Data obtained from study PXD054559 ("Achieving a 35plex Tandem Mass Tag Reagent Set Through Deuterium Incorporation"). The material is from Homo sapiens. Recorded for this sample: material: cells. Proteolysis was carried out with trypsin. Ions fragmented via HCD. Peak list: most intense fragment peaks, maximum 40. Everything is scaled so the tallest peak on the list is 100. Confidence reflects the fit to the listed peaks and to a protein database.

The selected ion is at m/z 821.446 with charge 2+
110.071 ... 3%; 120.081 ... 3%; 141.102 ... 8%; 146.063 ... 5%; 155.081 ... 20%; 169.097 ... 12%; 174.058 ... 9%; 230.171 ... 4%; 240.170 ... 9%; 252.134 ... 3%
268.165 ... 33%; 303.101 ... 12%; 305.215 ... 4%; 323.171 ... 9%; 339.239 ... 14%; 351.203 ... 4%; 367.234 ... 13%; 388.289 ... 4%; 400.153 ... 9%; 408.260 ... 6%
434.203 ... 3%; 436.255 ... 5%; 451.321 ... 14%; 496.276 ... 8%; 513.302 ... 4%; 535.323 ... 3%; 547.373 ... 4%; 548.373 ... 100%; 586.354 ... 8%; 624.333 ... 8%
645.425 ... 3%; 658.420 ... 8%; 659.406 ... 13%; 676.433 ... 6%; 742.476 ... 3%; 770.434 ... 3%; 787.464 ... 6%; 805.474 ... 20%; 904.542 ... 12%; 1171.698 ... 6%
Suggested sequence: [Acetyl]-MEPAPGLVEQPK[TMTpro]
Est. probability: 99%
Next best: none found
Elemental formula: C67[13C]7H121N15[15N]2O22S; Monoisotopic mass: 1640.8768 Da; Intensity explained: 84%; Backbone bonds with an ion: 9 of 11; Source protein: Probable inactive tRNA-specific adenosine deaminase-like protein 3 (ADAT3, Q96EY9); Location: 1-12; Protein's organism: Homo sapiens; Residues the ladder does not order: P5-L7
Ion assignments:
110.071 ... 3% [?]; 120.081 ... 3% [?]; 141.102 ... 8% [internal PA-CO]; 146.063 ... 5% [a(1)]; 155.081 ... 20% [internal PG]; 169.097 ... 12% [internal PA]; 174.058 ... 9% [b(1)]; 230.171 ... 4% [?]; 240.170 ... 9% [?]; 252.134 ... 3% [?]
268.165 ... 33% [internal PGL]; 303.101 ... 12% [b(2)]; 305.215 ... 4% [whole tag]; 323.171 ... 9% [internal PAPG]; 339.239 ... 14% [?]; 351.203 ... 4% [?]; 367.234 ... 13% [internal PGLV]; 388.289 ... 4% [?]; 400.153 ... 9% [b(3)]; 408.260 ... 6% [?]
434.203 ... 3% [?]; 436.255 ... 5% [internal PAPGL]; 451.321 ... 14% [y(1)]; 496.276 ... 8% [internal PGLVE]; 513.302 ... 4% [?]; 535.323 ... 3% [internal PAPGLV]; 547.373 ... 4% [?]; 548.373 ... 100% [y(2)]; 586.354 ... 8% [y(8)^2]; 624.333 ... 8% [internal PGLVEQ]
645.425 ... 3% [?]; 658.420 ... 8% [y(3)-H2O]; 659.406 ... 13% [y(3)-NH3]; 676.433 ... 6% [y(3)]; 742.476 ... 3% [?]; 770.434 ... 3% [?]; 787.464 ... 6% [y(4)-H2O]; 805.474 ... 20% [y(4)]; 904.542 ... 12% [y(5)]; 1171.698 ... 6% [y(8)]